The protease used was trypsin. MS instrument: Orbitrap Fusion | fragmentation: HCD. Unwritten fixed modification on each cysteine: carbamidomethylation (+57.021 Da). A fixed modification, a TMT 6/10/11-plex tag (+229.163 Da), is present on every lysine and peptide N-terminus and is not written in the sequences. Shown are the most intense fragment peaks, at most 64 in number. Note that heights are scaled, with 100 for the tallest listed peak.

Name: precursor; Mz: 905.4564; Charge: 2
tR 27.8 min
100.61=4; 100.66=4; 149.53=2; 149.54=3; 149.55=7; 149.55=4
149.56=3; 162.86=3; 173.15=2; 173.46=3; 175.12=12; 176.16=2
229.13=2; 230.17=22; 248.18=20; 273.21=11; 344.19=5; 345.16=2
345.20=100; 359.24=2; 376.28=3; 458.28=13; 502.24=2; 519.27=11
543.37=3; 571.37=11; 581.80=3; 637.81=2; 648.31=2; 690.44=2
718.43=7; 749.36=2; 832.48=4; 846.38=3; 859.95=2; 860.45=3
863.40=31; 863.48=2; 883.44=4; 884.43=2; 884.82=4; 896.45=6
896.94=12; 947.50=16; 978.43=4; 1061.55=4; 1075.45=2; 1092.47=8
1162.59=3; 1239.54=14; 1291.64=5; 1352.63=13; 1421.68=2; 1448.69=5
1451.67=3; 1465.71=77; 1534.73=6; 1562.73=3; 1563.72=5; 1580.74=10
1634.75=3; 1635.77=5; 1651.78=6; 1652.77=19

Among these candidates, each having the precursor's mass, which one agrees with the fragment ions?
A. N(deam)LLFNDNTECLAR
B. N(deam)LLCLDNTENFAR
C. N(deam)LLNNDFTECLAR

N(deam)LLFNDNTECLAR, candidate A.

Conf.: 99%
Marked peaks: y1 +R = 175.12; y3 +LA = 359.24; y4 +C = 519.27; y5 +E = 648.31; y6 +T = 749.36; y7 +N = 863.40; y8 +D = 978.43; y9 +N = 1092.47; y10 +F = 1239.54; y11 +L = 1352.63; y12 +L = 1465.71; b1 +N(deam) = 345.20; b2 +L = 458.28; b3 +L = 571.37; b4 +F = 718.43; b5 +N = 832.48; b6 +D = 947.50; b7 +N = 1061.55; b8 +T = 1162.59; b9 +E = 1291.64; b10 +C = 1451.67; y2-NH3 = 229.13; y4-NH3 = 502.24; y7-NH3 = 846.38; y9-NH3 = 1075.45; y12-NH3 = 1448.69; a3 = 543.37; a4 = 690.44; p-H2O++ = 896.45; p-NH3++ = 896.94; int. CLA = 345.16; cleaved tag = 230.17